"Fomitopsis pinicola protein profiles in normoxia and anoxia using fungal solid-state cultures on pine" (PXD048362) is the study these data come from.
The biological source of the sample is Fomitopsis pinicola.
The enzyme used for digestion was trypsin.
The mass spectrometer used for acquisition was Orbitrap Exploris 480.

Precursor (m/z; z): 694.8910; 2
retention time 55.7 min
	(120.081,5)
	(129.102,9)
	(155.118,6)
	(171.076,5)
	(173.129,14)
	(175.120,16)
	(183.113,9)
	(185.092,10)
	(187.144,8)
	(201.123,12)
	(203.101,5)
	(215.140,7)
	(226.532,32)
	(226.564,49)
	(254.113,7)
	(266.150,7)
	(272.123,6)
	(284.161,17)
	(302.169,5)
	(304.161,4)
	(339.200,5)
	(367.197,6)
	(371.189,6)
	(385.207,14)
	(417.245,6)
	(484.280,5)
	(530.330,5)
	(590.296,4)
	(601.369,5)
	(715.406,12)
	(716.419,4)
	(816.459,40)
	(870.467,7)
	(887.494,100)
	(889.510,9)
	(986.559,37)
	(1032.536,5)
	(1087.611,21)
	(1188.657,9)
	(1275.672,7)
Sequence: LSTTVATNALLER (99%)
Modified residues: none
Bond coverage: 11 of 12
Observed mass: 1387.767 Da
Explained peaks: 173.129 a2 | 175.120 y1 | 183.113 b2-H2O | 185.092 internal-TT-H2O | 201.123 b2 | 203.101 internal-TT | 284.161 b3-H2O | 302.169 b3 | 304.161 y2 | 385.207 b4-H2O | 417.245 y3 | 484.280 b5-H2O | 530.330 y4 | 601.369 y5 | 715.406 y6 | 816.459 y7 | 870.467 y8-NH3 | 887.494 y8 | 986.559 y9 | 1087.611 y10 | 1188.657 y11